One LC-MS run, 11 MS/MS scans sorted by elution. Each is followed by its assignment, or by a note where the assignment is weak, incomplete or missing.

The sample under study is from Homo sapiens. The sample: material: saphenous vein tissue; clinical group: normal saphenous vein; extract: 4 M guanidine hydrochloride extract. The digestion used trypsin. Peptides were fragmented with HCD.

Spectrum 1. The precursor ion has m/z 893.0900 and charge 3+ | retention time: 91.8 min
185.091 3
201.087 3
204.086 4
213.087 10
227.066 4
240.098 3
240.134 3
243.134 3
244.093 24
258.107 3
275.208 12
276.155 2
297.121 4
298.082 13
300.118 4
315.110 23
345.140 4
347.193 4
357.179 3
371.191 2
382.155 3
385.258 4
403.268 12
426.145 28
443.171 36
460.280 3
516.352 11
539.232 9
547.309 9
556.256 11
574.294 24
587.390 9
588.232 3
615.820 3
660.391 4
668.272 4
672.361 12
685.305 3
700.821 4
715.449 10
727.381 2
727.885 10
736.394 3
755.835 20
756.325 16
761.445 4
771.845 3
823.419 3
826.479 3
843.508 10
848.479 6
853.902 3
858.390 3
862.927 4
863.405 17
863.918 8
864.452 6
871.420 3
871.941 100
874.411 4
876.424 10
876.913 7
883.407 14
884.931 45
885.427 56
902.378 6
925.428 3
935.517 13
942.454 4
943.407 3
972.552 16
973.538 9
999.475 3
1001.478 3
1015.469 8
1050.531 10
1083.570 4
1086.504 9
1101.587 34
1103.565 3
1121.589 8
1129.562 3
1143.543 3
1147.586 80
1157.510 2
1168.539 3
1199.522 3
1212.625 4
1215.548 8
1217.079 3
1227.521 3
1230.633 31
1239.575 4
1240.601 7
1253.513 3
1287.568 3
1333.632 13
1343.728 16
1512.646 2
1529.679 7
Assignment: DQTNEGKELAEQGEPDSSTLSLAEK as its M+1 isotope, probability 0.90
Bond coverage: 19 of 24
Species: Homo sapiens
Peak identities:
1147.586	y11
244.093	b2
574.294	y11++
756.325	b7-NH3
935.517	y9
1333.632	y13
1050.531	y10
547.309	y5
1086.504	b10
1015.469	b9
1215.548	b11
1529.679	b14
848.479	y8
902.378	b8
347.193	y3
227.066	b2-NH3
700.821	b13++
345.140	b3
761.445	y7
300.118	int(PDS)
660.391	y6
588.232	b5
1129.562	y11-H2O
1217.079	y23++
460.280	y4
276.155	y2
1512.646	b14-NH3

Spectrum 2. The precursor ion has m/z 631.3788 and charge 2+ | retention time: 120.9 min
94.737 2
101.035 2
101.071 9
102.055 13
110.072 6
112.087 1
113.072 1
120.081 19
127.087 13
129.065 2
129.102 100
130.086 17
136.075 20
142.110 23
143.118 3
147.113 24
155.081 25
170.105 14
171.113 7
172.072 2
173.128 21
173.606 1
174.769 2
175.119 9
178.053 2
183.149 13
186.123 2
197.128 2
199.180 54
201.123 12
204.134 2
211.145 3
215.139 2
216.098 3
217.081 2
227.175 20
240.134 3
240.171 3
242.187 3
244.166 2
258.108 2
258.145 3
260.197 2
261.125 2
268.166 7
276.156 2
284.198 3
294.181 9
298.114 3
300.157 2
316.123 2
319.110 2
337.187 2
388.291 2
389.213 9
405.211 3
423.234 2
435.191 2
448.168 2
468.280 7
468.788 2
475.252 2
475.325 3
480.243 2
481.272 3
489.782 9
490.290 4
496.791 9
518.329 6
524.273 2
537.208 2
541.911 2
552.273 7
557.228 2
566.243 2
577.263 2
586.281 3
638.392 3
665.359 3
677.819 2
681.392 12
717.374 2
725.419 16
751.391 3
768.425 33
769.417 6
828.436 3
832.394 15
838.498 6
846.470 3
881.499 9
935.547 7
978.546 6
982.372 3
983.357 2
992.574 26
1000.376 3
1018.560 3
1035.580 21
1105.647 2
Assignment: [+43.0058]-ILGPLSYSKIK, probability 0.99
Bond coverage: 10 of 10
Species: Homo sapiens
Peak identities:
129.102	a1
992.574	y9
147.113	y1
136.075	imm Y
130.086	y1-NH3
725.419	y6
496.791	y9++
268.166	int(LGP)
468.280	y8++
935.547	y8
838.498	y7
769.417	b7-H2O
475.325	y4
242.187	a2
638.392	y5
388.291	y3
260.197	y2
1105.647	y10

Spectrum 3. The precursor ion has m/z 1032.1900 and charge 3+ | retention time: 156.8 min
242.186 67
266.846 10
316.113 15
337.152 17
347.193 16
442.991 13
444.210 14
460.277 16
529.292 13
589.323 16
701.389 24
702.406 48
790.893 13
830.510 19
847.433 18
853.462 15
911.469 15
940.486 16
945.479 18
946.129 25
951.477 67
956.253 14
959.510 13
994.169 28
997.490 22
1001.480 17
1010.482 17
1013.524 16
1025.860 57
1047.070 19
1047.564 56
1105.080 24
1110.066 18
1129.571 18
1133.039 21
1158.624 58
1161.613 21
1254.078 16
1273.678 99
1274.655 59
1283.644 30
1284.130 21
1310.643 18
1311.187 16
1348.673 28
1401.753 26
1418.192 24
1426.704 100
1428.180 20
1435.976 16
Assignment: LKGTEDELDKYSEALKDAQEKLELAEK as its M+1 isotope, probability 0.55; LKGTEDELDKYSEALKDAQ[+0.9840]EKLELAEK, probability 0.35
Deamidation and a 13C precursor both add about 1 Da.
Peak identities (first sequence):
1426.704	y25++
1273.678	y11
242.186	b2
951.477	y25+++
1274.655	y22-NH3++
1158.624	y10
1025.860	precursor-H2O+++
1047.564	y18++ isotope
702.406	y6
994.169	y26+++
1401.753	y12
1418.192	y25-NH3++
701.389	y12++
1047.070	y18++
830.510	y7
1129.571	b10
1001.480	b9
460.277	y4
347.193	y3
589.323	y5
529.292	b5

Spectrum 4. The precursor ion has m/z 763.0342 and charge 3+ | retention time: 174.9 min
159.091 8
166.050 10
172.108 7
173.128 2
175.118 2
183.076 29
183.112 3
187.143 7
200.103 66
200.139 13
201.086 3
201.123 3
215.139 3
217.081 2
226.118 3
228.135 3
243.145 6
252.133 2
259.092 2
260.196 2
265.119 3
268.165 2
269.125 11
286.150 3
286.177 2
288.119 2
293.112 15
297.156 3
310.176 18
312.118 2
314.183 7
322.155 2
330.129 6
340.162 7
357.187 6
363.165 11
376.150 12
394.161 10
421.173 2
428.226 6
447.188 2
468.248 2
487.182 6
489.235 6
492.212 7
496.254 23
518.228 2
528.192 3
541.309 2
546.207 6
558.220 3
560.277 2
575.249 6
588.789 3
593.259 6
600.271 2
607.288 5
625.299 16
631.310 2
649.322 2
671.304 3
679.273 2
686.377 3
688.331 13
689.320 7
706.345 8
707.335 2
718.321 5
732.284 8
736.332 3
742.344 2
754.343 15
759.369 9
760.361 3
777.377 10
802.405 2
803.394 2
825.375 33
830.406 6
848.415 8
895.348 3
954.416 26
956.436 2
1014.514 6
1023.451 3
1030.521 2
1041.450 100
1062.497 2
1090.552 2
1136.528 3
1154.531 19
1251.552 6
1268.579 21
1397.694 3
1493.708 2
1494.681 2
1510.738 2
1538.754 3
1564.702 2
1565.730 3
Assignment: AQYETIAAK[+43.0058]NISEAEEWYK, probability 0.99
Bond coverage: 16 of 18
Species: Homo sapiens
Peak identities:
1041.450	y8
200.103	b2
825.375	y6
183.076	b2-NH3
954.416	y7
496.254	y3
1268.579	y10
1154.531	y9
310.176	y2
625.299	y4
754.343	y5
293.112	int(YE)
688.331	b6-H2O
200.139	int(NI-CO)
376.150	int(YET-H2O)
363.165	b3
394.161	int(YET)
777.377	b7
759.369	b7-H2O
848.415	b8
706.345	b6
159.091	imm W
689.320	b6-NH3
172.108	a2
187.143	int(TI-CO)
314.183	int(AAK[+43.0058])
492.212	b4
243.145	int(AK[+43.0058])
575.249	b5-H2O
1251.552	y10-NH3
330.129	int(EAE)
357.187	int(AK[+43.0058]N)
593.259	b5
428.226	int(AAK[+43.0058]N)
830.406	b8-H2O
607.288	y4-H2O
215.139	int(TI)
201.123	int(IS)
1023.451	y8-H2O
201.086	int(EA)
228.135	int(NI)
1136.528	y9-H2O
265.119	int(YE-CO)
736.332	y5-H2O
286.150	int(K[+43.0058]N)
183.112	int(IS-H2O)
760.361	b7-NH3
268.165	int(TIA-H2O)
1493.708	y12-NH3
286.177	int(TIA)
1564.702	y13-NH3
173.128	int(IS-CO)
1510.738	y12
259.092	int(EE)
288.119	int(SEA)
217.081	int(SE)
312.118	int(EAE-H2O)
1062.497	b18-NH3++
421.173	int(QYE)

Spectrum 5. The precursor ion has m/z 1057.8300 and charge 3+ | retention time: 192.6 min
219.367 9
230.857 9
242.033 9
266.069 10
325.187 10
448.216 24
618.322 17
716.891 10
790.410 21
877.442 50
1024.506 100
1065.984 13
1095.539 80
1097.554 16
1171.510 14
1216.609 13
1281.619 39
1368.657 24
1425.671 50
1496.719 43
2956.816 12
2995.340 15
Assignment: WPNLIHEPLDQGNC[+57.0215]AGSWAFSTAAVASDR as its M+1 isotope, probability 0.70; WPN[+0.9840]LIHEPLDQGNC[+57.0215]AGSWAFSTAAVASDR, probability 0.20
Deamidation and a 13C precursor both add about 1 Da.
Species: Homo sapiens
Peak identities (first sequence):
1024.506	y10
1095.539	y11
1425.671	y14
877.442	y9
1496.719	y15
1281.619	y12
448.216	y4
1368.657	y13
790.410	y8
618.322	y6
325.187	int(PNL)

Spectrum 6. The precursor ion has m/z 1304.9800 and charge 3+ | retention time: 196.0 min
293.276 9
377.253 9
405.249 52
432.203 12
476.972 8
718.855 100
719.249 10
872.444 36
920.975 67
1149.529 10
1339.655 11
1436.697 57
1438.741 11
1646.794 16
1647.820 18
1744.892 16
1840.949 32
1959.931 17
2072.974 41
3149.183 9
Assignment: PRPTPSFPQPDEPAEPTDLPPPLPPGPPSIFPDC[+57.0215]PR, probability 0.60
Peak identities:
718.855	y13++
920.975	y17++
1436.697	y13
405.249	int(LPPP)
2072.974	b19
872.444	y16++
1840.949	y17
1959.931	b18
1646.794	b15
432.203	y3
1339.655	y12

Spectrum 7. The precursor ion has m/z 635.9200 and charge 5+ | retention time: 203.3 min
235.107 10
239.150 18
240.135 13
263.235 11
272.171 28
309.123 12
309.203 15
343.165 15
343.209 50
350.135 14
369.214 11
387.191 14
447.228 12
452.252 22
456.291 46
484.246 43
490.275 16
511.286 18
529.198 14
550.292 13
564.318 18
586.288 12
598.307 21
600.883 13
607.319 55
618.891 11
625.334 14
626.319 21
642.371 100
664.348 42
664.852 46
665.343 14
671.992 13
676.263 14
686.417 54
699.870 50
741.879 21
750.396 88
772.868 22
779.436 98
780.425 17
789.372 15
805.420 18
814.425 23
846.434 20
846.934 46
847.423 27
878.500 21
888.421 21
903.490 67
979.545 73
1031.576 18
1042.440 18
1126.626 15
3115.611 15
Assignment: Q[+0.9840]KTGLDSPTGIDFSDITANSFTVHWIAPR, probability 0.80; QKTGLDSPTGIDFSDITANSFTVHWIAPR as its M+1 isotope, probability 0.10
Deamidation and a 13C precursor both add about 1 Da.
Species: Homo sapiens
Peak identities (first sequence):
642.371	y5
779.436	y6
750.396	y13++
979.545	y8
607.319	y10++
343.209	y3
699.870	y12++
664.852	y11++ isotope
456.291	y4
664.348	y11++
272.171	y2
741.879	y13-NH3++
626.319	b6-H2O
878.500	y7
511.286	b5-H2O
490.275	y8++
1126.626	y9
350.135	int(DFS)
625.334	y5-NH3
550.292	b11++
240.135	b2-H2O
369.214	int(PTGI)
235.107	int(FS)

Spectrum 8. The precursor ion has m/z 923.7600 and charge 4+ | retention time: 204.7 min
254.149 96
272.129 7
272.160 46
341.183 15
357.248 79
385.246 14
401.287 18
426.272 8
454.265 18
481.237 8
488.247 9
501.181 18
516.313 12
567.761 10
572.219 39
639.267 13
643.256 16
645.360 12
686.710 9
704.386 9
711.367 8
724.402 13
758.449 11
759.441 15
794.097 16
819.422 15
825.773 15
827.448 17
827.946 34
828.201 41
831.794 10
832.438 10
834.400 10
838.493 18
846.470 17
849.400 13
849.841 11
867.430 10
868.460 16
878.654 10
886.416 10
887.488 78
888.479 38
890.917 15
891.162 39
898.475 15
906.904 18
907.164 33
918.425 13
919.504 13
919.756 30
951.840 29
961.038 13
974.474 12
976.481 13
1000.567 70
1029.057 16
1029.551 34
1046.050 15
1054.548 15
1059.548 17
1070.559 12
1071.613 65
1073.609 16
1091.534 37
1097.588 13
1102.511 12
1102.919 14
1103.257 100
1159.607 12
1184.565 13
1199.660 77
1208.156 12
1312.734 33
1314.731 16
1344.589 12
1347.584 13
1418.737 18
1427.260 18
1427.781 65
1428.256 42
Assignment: LTGIPKDLPETLNELHLDHNKIQAIELEDLLR as its M+1 isotope, probability 0.90
Bond coverage: 17 of 31
Species: Homo sapiens
Peak identities:
1103.257	y28+++ isotope
254.149	b3-H2O
357.248	a4
887.488	y7
1199.660	y10
1000.567	y8
1071.613	y9
272.160	b3
1029.551	y17++ isotope
1312.734	y11
951.840	y24+++
1427.260	y24++
401.287	y3
1418.737	y24-NH3++
838.493	b8
454.265	int(IPKD)
846.470	y14++
1029.057	y17++
341.183	int(PKD)
385.246	b4
1102.919	y28+++
1097.588	b29+++
919.504	y23+++
1070.559	y27+++
1159.607	y30+++
516.313	y4
645.360	y5
758.449	y6
426.272	int(IQAI)

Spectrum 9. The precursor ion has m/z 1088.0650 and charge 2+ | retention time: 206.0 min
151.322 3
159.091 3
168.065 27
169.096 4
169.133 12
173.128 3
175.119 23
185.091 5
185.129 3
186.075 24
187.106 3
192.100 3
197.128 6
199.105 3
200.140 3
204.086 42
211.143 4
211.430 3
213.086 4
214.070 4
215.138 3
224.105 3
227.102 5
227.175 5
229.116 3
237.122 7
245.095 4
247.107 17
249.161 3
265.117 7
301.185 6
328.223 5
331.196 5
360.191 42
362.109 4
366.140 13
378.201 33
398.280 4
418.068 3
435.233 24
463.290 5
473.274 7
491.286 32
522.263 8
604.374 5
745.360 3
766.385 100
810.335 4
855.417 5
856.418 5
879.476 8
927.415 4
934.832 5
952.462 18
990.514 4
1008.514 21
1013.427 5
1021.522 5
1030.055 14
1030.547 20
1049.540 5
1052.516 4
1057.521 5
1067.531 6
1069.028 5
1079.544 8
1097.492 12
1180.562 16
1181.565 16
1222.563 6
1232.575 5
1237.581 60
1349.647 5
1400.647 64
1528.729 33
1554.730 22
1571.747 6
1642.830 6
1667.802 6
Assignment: YTILIK[+43.0058]YGGDEIPFSPYR, probability 0.99
Bond coverage: 13 of 17
Species: Homo sapiens
Peak identities:
766.385	y6
1400.647	y12
1237.581	y11
360.191	b3-H2O
378.201	b3
491.286	b4
435.233	y3
175.119	y1
1554.730	y13-NH3
1008.514	y8
247.107	b2-H2O
1181.565	y10 isotope
1180.562	y10
522.263	y4
879.476	y7
1079.544	precursor-NH3++
473.274	b4-H2O
265.117	b2
237.122	a2
197.128	int(TI-H2O)
1571.747	y13
1667.802	y14-NH3
463.290	a4
185.091	int(SP)
604.374	b5
227.175	int(IL)
328.223	int(TIL)
990.514	y8-H2O
211.143	int(IP)
215.138	int(TI)

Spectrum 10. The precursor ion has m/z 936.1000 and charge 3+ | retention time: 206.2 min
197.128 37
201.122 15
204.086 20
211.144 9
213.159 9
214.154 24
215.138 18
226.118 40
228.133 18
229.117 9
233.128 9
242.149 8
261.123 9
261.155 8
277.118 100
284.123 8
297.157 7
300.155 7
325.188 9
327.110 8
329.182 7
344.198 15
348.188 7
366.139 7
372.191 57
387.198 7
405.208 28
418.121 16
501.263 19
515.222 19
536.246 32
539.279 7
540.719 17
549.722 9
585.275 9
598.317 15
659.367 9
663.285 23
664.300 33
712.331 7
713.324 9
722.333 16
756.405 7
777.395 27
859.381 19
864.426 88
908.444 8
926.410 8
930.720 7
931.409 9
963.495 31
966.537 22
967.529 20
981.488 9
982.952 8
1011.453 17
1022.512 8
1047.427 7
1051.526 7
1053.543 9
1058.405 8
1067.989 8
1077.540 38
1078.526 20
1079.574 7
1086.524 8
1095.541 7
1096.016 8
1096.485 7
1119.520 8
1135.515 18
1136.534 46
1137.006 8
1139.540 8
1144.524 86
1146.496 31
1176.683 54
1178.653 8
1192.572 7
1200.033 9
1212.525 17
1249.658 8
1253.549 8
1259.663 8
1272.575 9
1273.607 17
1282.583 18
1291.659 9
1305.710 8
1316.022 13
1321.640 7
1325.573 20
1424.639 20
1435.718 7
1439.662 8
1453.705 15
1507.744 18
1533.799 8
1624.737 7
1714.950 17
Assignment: Q[+0.9840]IFEPGLGMEHC[+57.0215]DTLNVSLQMGSNK, probability 0.98
Bond coverage: 13 of 24
Species: Homo sapiens
Peak identities:
864.426	y8
1144.524	y21++
372.191	b3-H2O
1077.540	y10
664.300	y6
536.246	y5
963.495	y9
405.208	y4
777.395	y7
228.133	int(GLG)
1282.583	y23++
215.138	a2
1135.515	y21-H2O++
325.188	int(PGLG)
1291.659	y12
1200.033	y22-H2O++
261.155	y2
284.123	int(EPG)
1096.016	y20++
539.279	y10++
329.182	int(TLN)
348.188	y3
387.198	y4-H2O

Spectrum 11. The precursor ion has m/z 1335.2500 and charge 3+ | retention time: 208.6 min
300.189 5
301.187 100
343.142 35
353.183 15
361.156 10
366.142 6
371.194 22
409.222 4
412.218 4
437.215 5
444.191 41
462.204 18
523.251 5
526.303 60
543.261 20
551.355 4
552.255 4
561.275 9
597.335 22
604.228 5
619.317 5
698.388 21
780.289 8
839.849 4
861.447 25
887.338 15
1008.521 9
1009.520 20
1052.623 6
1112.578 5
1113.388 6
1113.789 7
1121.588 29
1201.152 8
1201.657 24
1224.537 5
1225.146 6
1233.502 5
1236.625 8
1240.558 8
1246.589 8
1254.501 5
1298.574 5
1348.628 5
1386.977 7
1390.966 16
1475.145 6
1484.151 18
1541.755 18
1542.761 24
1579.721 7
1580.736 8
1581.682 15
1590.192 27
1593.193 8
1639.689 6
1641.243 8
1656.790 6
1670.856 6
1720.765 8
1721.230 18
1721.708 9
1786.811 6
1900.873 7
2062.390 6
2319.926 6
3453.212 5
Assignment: [+42.0106]-VTC[+57.0215]TVC[+57.0215]TPDGSEVDVDVVENEDGTFDIFYTAPQPGK, probability 0.90
Bond coverage: 10 of 35
Species: Homo sapiens
Peak identities:
301.187	y3
526.303	y5
343.142	int(C[+57.0215]TV-H2O)
1121.588	y10
861.447	y8
1542.761	y14 isotope
597.335	y6
698.388	y7
462.204	int(TC[+57.0215]TV)
1541.755	y14
361.156	int(C[+57.0215]TV)
1008.521	y9
1236.625	y11
1656.790	y15
523.251	int(FDIF)
412.218	y4-NH3